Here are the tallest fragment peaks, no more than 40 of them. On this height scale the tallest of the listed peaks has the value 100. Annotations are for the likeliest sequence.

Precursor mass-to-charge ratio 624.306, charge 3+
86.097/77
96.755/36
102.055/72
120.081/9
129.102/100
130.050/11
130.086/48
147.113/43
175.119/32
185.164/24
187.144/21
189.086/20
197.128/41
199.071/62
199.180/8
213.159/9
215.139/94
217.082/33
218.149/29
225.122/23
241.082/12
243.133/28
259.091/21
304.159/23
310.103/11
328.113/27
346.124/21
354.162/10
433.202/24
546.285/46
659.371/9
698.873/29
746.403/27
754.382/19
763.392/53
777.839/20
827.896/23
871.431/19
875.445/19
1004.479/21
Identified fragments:
y1 +K 147.113
y2 +A 218.149
y12^2 698.873
y13^2 +E 763.392
y15^2 +SE 871.431
b1 +[Acetyl]-S 130.050
b2 +S 217.082
b3 +E 346.124
y1-H2O 129.102
y1-NH3 130.086
y13-H2O^2 754.382
b2-H2O 199.071
b3-H2O 328.113
a1 102.055
a2 189.086
int. EE-H2O 241.082
int. EE 259.091
imm F 120.081
Peptide call: [Acetyl]-SSEESTKTFTREEVAK
Probability: 0.90
PTMs: acetylation on the N-terminus | Calculated monoisotopic mass: 1869.8956 Da | Explained intensity: 50% | Bonds covered: 6 of 15 | Protein: Cytochrome b5 (TRIADDRAFT_38183, B3S6U7) | Neutral mass: 1869.896 Da | Order not fixed by the main ion series: S5-V14

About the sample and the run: The analysed material came from Trichoplax sp. H2. Sample conditions: material: whole animals. Digestion protease: trypsin. These are HCD spectra acquired on Q Exactive.